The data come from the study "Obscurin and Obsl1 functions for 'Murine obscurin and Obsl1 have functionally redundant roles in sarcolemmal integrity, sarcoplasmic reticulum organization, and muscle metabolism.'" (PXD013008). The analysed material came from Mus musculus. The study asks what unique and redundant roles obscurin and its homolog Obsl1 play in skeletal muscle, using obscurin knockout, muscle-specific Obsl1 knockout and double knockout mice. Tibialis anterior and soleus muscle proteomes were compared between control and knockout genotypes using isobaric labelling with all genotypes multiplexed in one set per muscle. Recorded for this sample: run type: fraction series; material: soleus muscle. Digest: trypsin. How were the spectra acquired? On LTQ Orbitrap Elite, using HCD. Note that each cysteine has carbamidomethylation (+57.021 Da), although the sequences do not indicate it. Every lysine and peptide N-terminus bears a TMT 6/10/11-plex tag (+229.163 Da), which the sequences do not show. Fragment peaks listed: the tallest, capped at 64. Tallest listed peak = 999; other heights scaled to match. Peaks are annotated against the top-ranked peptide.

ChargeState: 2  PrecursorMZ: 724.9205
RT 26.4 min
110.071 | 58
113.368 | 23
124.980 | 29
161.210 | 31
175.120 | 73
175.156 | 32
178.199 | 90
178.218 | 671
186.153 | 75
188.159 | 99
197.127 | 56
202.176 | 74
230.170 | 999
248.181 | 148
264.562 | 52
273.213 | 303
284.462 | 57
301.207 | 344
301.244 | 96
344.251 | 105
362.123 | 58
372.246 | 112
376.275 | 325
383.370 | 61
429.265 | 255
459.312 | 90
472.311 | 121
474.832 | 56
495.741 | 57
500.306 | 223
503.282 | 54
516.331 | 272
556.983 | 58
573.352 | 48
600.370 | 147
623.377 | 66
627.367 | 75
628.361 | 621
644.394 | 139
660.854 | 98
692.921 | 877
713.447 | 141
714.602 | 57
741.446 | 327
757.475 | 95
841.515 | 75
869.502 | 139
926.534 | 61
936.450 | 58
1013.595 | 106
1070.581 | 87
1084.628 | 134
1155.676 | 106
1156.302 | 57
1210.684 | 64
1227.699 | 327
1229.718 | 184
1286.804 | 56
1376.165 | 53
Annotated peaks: 230.170 [cleaved tag], 273.213 [a1+], 301.207 [b1+], 344.251 [a2+], 372.246 [b2+], 376.275 [y1+], 429.265 [b3+], 459.312 [y2-CH4SO+], 472.311 [a4+], 500.306 [b4+], 516.331 [y3-CH4SO+], 600.370 [a5+], 628.361 [b5+], 644.394 [y4-CH4SO+], 692.921 [precursor-CH4SO++], 713.447 [a6+], 741.446 [b6+], 757.475 [y5-CH4SO+], 841.515 [a7+], 869.502 [b7+], 926.534 [b8+], 1013.595 [y8-CH4SO+], 1084.628 [y9-CH4SO+]
Putative peptide: AAGAQIQGM(+15.99)K, probability 0.99
Formula: C56[13C]8H111N15[15N]2O18S | Precursor mass error: +2.9 ppm | Intensity explained: 64% | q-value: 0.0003